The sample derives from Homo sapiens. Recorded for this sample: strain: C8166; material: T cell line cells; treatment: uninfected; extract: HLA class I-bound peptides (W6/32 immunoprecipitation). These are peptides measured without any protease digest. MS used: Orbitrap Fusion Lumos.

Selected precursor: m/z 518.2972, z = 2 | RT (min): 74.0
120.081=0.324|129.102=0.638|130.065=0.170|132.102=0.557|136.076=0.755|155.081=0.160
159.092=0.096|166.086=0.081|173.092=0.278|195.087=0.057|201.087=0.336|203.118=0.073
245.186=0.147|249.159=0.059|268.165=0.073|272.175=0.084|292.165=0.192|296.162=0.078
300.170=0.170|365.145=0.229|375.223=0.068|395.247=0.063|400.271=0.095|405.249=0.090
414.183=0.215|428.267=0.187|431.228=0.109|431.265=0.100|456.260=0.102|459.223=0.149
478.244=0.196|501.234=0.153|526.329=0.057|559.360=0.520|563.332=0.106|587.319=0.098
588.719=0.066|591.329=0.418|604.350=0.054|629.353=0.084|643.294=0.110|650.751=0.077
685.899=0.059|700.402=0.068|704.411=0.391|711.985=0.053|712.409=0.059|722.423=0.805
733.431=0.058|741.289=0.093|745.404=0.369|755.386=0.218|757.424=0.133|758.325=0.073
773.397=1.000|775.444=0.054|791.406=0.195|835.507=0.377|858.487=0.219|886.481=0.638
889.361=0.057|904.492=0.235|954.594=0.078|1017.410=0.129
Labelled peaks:
mz,ion
132.102,y1 +L
245.186,y2 +L
431.265,y3 +W
559.360,y4 +K
722.423,y5 +Y
835.507,y6 +L
201.087,b2 +EA
791.406,b6
904.492,b7 +L
296.162,b3-H2O
459.223,b4-H2O
587.319,b5-H2O
773.397,b6-H2O
886.481,b7-H2O
173.092,a2
272.175,int(WL-CO)
292.165,int(YK)
300.170,int(WL)
405.249,int(LYK)
428.267,int(KWL)
478.244,int(YKW)
591.329,int(LYKW)
136.076,immonium Y
159.092,immonium W
Peptide candidates: {"EALYKWLL": "near certain"}
Mods: none
Chemical formula: C52H78N10O12
Calculated monoisotopic mass: 1034.5801 Da
Precursor mass error: -0.2 ppm
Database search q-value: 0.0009
Source protein: Nuclear receptor coactivator 4 (NCOA4, Q13772)
Residues: 425-432
Taxon: Homo sapiens
Stretches of unproven order: E1-A2